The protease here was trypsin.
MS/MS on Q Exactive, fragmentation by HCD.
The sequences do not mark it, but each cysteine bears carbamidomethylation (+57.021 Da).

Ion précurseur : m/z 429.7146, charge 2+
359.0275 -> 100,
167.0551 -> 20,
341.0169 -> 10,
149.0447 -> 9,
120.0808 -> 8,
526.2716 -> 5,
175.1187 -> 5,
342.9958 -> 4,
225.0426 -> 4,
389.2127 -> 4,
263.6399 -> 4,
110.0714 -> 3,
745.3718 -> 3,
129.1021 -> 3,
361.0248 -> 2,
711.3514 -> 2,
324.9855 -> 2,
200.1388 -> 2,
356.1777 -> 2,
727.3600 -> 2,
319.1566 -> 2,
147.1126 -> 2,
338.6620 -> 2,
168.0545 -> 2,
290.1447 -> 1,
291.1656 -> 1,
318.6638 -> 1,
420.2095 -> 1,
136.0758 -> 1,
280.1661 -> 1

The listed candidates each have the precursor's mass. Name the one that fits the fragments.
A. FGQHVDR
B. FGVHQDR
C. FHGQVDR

The answer is A.

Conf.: 99%
Peak identities:
- imm. H, 110.0714
- imm. F, 120.0808
- y1, 175.1187
- y4++, 263.6399
- y2, 290.1447
- y5-H2O++, 318.6638
- y5-NH3++, 319.1566
- y6++, 356.1777
- y3, 389.2127
- y4, 526.2716
- y6, 711.3514